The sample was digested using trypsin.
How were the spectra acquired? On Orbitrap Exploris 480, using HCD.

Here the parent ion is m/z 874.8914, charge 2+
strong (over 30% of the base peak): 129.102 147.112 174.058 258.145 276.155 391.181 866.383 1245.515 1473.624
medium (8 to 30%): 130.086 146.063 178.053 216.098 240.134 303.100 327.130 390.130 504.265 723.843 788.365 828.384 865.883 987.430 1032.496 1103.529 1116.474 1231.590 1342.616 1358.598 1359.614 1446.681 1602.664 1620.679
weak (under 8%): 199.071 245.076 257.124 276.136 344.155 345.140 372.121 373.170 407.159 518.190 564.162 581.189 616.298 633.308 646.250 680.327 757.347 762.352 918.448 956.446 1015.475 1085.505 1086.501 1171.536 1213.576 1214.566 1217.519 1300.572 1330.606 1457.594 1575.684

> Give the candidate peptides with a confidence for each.
[+42.0106]-MESQQANREELDEK (prob. 0.99)

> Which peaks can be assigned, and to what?
y(1)-H2O (129.102), y(1)-NH3 (130.086), a(1) (146.063), y(1) (147.112), b(1) (174.058), SQ internal (216.098), DE internal (245.076), QQ internal (257.124), y(2)-H2O (258.145), y(2) (276.155), b(2) (303.100), ESQ-H2O internal (327.130), SQQ internal (344.155), ESQ internal (345.140), b(3)-H2O (372.121), y(3)-H2O (373.170), b(3) (390.130), y(3) (391.181), y(4) (504.265), b(4) (518.190), y(10)++ (616.298), y(5) (633.308), b(5) (646.250), y(11)++ (680.327), y(12)++ (723.843), y(6) (762.352), y(13)++ (788.365), parent-H2O++ (865.883), parent-NH3++ (866.383), y(7) (918.448), b(8) (987.430), y(8)-NH3 (1015.475), y(8) (1032.496), y(9)-NH3 (1086.501), y(9) (1103.529), b(9) (1116.474), y(10)-H2O (1213.576), y(10)-NH3 (1214.566), a(10) (1217.519), y(10) (1231.590), b(10) (1245.515), a(11) (1330.606), y(11)-NH3 (1342.616), b(11) (1358.598), y(12) (1446.681), b(12) (1473.624), b(13) (1602.664)

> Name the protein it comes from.
Protein SLE1 (SLE1, I1N2Z5, Glycine max), residues 1 to 14.

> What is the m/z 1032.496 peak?
You are looking at y(8) at m/z 1032.496, which corresponds to the last 8 residues (NREELDEK), charge 1+.

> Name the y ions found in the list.
y1, y2, y3, y4, y5, y6, y7, y8, y9, y10, y11, y12 and y13.